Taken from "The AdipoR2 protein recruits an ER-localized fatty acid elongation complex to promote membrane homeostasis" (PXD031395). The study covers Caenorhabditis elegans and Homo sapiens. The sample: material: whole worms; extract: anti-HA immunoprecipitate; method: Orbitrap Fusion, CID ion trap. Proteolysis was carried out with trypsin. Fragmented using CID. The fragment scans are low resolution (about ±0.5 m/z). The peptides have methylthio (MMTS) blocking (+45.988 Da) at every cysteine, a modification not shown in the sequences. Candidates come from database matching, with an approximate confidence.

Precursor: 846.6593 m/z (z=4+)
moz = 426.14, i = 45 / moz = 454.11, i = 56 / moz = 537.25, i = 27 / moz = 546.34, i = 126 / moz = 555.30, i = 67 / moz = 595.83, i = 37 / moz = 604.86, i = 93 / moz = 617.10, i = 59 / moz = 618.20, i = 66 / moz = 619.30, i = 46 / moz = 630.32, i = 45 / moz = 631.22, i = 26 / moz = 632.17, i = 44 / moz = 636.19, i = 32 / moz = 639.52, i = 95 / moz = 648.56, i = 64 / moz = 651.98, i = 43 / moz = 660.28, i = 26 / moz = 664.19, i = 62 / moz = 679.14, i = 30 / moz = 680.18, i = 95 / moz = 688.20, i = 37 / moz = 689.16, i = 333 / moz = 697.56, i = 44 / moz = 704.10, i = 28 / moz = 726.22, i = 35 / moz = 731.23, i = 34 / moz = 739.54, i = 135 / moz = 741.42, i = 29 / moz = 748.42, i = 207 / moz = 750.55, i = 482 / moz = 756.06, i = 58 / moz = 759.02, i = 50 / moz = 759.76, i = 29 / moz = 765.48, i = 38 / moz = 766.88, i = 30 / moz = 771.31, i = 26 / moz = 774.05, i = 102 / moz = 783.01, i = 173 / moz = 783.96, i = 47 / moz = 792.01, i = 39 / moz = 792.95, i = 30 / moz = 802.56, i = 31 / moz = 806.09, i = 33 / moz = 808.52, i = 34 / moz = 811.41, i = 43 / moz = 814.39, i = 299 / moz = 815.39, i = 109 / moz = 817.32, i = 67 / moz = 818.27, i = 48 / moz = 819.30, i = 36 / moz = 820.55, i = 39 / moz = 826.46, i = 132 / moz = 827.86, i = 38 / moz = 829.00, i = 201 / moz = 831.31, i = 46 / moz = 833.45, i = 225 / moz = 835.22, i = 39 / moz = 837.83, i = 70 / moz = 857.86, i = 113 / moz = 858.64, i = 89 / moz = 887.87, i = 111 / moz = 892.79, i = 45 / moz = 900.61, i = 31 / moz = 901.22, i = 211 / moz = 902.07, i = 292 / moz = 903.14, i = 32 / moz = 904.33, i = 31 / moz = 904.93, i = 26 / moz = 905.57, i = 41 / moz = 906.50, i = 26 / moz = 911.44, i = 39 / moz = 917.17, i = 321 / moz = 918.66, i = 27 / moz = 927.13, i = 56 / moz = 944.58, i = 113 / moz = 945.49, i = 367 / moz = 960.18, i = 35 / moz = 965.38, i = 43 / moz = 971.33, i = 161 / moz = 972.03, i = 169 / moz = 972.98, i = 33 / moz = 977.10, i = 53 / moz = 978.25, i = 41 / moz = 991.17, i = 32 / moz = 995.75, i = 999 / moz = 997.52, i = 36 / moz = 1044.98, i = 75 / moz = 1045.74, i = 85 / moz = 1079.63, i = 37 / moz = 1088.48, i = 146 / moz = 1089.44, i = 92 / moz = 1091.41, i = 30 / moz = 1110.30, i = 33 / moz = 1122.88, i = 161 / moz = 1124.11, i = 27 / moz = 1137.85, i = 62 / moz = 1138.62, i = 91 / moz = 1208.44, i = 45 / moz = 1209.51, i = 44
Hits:
1. QSSGLYSLSSVVSVTSSSQPVTCNVAHPATN(+0.98)TK (confidence 0.50)
2. QSSGLYSLSSVVSVTSSSQPVTCN(+0.98)VAHPATNTK (confidence 0.30)
The doubt is over which residue is modified.
Ion assignments under the best match: y19++ = 995.75 | y14++ = 750.55 | y27+++ = 917.17 | y15++ = 814.39 | y17++ = 901.22 | b16-H2O++ = 783.01 | y28+++ = 971.33 | y21++ = 1088.48 | b17-H2O++ = 826.46 | y16++ = 857.86 | y26+++ = 887.87